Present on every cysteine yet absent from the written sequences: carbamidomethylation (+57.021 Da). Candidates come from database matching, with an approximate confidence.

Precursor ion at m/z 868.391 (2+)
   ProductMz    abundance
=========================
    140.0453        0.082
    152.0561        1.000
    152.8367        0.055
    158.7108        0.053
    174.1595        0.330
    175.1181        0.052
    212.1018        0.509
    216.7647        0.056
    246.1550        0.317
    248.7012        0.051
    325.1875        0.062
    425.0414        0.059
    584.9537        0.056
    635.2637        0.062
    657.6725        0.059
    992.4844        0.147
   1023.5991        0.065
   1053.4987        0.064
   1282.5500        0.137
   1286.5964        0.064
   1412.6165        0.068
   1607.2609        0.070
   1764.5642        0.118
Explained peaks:
| m/z | ion |
|---|---|
| 175.1181 | y1 |
| 246.1550 | y2 |
| 1282.5500 | y11 |
| 212.1018 | b2 |
| 325.1875 | b3 |
Matches:
* PNIENDEDTSLFDAR (0.90)
PTMs: none | Theoretical neutral mass: 1734.7697 Da | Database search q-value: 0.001 | Protein match: Ribosomal protein S6 kinase beta (rsks-1, Q9NAH6) | Taxon: Caenorhabditis elegans

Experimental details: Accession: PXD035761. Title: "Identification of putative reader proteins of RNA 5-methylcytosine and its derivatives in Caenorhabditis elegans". Sampled organism(s): Caenorhabditis elegans. Experimental condition: material: whole worm lysate, RNA bait pulldown; time: gravid adult; medium: NGM plates with E. coli HB101. Enzyme used for proteolysis: trypsin. Measurements were performed with Q Exactive as the instrument. Peaks come from MaxQuant's processed lists, in which most multiply charged fragments are given as 1+.